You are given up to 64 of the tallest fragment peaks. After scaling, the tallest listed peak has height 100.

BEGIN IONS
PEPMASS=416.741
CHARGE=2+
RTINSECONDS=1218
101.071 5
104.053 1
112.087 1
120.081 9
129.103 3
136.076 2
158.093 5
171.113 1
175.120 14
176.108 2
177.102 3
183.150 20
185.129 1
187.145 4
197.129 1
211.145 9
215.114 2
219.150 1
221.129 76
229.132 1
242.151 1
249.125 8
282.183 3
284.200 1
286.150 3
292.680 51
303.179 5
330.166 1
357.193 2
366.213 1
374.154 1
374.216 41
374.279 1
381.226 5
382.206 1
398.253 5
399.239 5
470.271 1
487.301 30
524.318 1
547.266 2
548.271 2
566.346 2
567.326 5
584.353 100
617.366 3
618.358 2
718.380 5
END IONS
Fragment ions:
  175.120 y(1) +R
  303.179 y(3) +GA
  374.216 y(4) +A
  487.301 y(5) +L
  584.353 y(6) +P
  292.680 y(6)++
  366.213 y(7)++ +F
  249.125 b(2) +TF
  158.093 y(1)-NH3
  229.132 y(2)-NH3
  286.150 y(3)-NH3
  357.193 y(4)-NH3
  470.271 y(5)-NH3
  567.326 y(6)-NH3
  221.129 a(2)
  183.150 internal PL-CO
  185.129 internal LA
  211.145 internal PL
  242.151 internal LAG
  282.183 internal PLA
  112.087 immonium R-NH3
  120.081 immonium F
Likeliest peptide: TFPLAGAR
Certainty: 99%
Elemental formula: C38H61N11O10
Theoretical neutral mass: 831.4603 Da
Share of listed intensity explained: 86%
Cleavages seen: 6 of 7
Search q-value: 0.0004
Taxon: Nitratidesulfovibrio vulgaris
Measured neutral mass: 831.467 Da
Order taken from the database: G6-A7

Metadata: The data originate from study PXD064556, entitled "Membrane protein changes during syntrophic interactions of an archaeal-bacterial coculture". The study's record names Nitratidesulfovibrio vulgaris str. Hildenborough and Methanococcus maripaludis S2. Sample details: material: whole cells; medium: CCMA medium, anaerobic, 37 °C; time: stationary phase. Protease used: trypsin. The spectra come from Orbitrap Exploris 480, and fragmentation was by HCD.